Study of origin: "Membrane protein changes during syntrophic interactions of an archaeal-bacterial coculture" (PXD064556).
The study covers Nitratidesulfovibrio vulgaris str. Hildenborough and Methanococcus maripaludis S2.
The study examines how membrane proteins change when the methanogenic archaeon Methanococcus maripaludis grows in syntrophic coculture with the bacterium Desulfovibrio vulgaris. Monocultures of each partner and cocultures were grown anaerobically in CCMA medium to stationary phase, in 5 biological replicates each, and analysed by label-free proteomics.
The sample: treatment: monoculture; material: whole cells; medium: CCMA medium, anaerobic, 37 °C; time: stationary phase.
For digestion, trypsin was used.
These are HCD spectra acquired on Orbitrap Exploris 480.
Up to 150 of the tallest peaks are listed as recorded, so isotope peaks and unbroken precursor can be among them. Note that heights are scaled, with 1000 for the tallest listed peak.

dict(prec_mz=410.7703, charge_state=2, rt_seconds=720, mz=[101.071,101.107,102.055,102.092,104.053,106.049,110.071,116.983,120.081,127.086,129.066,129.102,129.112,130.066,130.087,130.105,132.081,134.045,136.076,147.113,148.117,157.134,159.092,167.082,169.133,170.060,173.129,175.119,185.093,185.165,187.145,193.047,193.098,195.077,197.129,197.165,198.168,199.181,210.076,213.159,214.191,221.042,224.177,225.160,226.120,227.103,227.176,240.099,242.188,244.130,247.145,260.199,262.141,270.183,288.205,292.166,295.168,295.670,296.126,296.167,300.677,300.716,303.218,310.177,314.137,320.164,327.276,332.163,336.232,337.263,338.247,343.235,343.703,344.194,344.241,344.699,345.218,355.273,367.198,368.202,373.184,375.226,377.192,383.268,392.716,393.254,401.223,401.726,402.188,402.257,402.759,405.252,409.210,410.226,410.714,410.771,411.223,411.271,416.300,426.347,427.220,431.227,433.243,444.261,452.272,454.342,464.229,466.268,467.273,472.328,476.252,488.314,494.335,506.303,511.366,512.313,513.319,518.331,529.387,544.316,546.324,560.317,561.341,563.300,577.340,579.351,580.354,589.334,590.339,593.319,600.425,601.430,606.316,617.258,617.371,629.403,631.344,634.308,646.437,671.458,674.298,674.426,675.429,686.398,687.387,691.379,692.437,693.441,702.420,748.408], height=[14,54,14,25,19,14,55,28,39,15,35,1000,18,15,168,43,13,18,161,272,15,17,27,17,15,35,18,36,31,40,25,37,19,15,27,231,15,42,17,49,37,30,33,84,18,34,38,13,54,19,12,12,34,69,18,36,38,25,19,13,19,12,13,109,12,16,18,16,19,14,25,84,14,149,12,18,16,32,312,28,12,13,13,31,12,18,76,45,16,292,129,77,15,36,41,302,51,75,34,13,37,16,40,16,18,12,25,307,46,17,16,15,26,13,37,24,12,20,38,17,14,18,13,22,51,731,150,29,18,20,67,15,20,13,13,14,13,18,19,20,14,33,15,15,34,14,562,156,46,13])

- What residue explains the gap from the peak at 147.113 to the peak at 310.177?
  The interval measures 163.064 and matches tyrosine (Y), residue mass 163.063.

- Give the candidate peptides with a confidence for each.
  KIIVGYK
Chance of being right: 0.99

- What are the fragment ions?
  101.11 → a1
129.10 → y1-18
130.09 → y1-17
136.08 → Imm-Y
147.11 → y1
148.12 → y1 13C
185.17 → internal IV-28
199.18 → internal II-28
213.16 → internal IV
214.19 → a2
224.18 → b2-18
225.16 → b2-17
227.18 → internal II
242.19 → b2
270.18 → internal IVG
292.17 → y2-18
310.18 → y2
320.16 → internal VGY
327.28 → a3
337.26 → b3-18
338.25 → b3-17
355.27 → b3
367.20 → y3
368.20 → y3 13C
383.27 → internal IIVG
402.26 → precursor-17^2+
402.76 → precursor-17^2+ 13C
410.77 → precursor^2+
411.27 → precursor^2+ 13C
426.35 → a4
433.24 → internal IVGY
454.34 → b4
466.27 → y4
467.27 → y4 13C
494.34 → b5-17
511.37 → b5
579.35 → y5
580.35 → y5 13C
674.43 → b6
675.43 → b6 13C
692.44 → y6
693.44 → y6 13C

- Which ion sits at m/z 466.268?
  Peak m/z 466.268 -> y4: the last 4 residues (VGYK), charge 1+.

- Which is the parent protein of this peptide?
  Coenzyme A biosynthesis bifunctional protein CoaBC (coaBC, Q6LWU8, Methanococcus maripaludis), residues 318 to 324.